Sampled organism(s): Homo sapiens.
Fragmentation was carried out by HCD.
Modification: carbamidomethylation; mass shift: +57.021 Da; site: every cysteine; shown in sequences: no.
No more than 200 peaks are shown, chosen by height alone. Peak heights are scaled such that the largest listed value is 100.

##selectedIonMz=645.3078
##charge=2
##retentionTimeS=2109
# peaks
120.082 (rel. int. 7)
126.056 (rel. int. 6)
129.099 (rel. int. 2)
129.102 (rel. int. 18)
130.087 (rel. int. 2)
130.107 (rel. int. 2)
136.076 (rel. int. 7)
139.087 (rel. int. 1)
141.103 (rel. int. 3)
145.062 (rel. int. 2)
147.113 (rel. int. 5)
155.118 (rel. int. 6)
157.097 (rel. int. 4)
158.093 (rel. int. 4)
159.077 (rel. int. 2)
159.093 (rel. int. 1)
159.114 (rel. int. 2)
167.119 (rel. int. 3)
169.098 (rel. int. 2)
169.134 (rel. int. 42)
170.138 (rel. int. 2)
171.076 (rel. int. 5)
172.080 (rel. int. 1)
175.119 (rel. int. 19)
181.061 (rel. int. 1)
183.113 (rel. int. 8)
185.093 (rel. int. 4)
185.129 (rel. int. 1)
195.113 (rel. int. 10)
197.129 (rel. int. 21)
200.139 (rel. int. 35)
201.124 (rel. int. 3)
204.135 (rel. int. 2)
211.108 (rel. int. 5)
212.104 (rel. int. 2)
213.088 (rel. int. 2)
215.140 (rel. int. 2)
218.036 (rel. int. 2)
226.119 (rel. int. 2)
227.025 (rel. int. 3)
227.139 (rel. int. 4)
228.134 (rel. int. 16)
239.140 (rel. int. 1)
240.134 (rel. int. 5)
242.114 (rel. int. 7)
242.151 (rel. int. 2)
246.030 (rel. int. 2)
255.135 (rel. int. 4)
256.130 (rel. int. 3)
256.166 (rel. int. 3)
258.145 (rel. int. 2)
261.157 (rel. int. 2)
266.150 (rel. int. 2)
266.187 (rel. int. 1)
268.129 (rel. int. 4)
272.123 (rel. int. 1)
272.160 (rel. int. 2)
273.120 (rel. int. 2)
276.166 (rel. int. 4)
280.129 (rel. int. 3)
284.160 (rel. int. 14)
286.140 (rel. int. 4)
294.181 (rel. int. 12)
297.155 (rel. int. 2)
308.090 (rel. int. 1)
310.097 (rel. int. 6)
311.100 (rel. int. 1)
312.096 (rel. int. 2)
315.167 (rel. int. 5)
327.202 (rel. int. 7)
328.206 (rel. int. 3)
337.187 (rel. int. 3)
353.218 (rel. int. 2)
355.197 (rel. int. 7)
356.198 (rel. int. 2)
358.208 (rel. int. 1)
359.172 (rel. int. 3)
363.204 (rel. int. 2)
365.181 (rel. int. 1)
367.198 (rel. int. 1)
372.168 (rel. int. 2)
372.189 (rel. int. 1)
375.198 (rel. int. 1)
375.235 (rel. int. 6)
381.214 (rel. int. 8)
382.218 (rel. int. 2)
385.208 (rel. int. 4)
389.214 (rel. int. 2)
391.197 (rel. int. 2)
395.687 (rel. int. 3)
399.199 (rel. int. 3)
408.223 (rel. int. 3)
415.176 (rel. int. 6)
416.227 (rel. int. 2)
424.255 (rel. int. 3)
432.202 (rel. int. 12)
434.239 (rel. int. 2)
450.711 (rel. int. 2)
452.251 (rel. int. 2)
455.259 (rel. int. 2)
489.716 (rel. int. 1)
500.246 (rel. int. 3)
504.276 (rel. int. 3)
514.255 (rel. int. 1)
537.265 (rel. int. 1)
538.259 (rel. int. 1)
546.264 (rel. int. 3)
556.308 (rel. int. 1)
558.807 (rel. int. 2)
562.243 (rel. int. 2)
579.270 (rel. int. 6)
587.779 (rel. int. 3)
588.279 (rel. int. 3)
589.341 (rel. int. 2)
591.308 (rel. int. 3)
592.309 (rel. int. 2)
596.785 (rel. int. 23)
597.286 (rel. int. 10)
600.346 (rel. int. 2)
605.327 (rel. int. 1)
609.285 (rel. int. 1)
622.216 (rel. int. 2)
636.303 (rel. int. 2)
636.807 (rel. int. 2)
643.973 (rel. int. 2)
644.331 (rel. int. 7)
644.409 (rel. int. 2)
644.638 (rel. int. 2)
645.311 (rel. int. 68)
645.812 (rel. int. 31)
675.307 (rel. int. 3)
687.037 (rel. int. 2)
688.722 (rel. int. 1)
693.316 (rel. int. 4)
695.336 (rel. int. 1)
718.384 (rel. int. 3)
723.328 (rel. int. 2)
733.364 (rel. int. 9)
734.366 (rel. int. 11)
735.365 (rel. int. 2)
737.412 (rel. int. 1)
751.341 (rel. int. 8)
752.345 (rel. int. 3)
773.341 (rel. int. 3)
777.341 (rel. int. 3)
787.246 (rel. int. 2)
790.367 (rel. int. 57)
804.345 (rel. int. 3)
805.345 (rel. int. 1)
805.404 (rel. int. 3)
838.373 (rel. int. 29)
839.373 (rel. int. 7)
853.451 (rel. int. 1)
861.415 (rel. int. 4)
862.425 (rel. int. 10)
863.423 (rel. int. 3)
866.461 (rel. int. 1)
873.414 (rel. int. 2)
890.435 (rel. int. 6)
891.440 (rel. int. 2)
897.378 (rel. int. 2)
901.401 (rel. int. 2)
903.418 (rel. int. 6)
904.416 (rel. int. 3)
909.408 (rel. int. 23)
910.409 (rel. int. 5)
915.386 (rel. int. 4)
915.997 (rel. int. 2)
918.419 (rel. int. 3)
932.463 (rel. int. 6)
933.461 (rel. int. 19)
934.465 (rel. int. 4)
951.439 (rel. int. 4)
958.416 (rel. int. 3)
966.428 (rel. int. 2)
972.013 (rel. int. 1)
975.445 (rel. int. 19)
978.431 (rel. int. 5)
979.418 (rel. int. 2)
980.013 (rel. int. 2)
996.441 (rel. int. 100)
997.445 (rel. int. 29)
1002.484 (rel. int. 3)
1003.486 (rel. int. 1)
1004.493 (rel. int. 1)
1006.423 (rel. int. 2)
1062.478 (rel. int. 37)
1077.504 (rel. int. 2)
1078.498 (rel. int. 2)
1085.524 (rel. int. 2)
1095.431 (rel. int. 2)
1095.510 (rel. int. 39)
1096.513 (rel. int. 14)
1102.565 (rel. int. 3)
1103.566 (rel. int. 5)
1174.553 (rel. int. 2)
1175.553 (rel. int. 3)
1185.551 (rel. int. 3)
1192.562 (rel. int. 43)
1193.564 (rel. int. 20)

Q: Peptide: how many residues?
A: Length: 12 residues.

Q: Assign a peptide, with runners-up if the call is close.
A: PPVSASCSEVTR - 0.90

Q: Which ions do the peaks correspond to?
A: y9 996.441, parent 2+ 645.311, y11 1192.562, y10 1095.510, parent 2+ 13C 645.812, y9 13C 997.445, y7 838.373, y8 909.408, y11 2+ 596.785, y11 13C 1193.564, y1 175.119, y10 13C 1096.513, internal PVS 284.160, b3 294.181, b2 195.113, y11 2+ 13C 597.286, y6 751.341, b4 381.214, internal PVSA 355.197, y7 13C 839.373, y3 375.235, y8 13C 910.409, y9-H2O 978.431, internal VSA-H2O 240.134, b9 915.386, y2 276.166, y1-NH3 158.093, y11-H2O 2+ 587.779, y5 591.308, a2 167.119, a5 424.255, y6 13C 752.345, y4 504.276, y11-H2O 2+ 13C 588.279, y11-H2O 13C 1175.553, y9-NH3 979.418, y10-H2O 1077.504, internal VSA 258.145, internal PVSA 13C 356.198, internal PVS-H2O 266.150, b4-H2O 363.204, b5 452.251, parent-H2O 2+ 636.303, y11-H2O 1174.553, b9-H2O 897.378, parent-H2O 2+ 13C 636.807, a4 353.218, b5-H2O 434.239, b4 13C 382.218, y5 13C 592.309, y3-NH3 358.208, a3 266.187, y9-H2O 2+ 489.716

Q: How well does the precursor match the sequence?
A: The m/z should be 645.3114 in theory, so the error is -5.5 ppm.

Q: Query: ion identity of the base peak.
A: The peak at m/z 996.441 is y9: the last 9 residues (SASCSEVTR), charge 1+.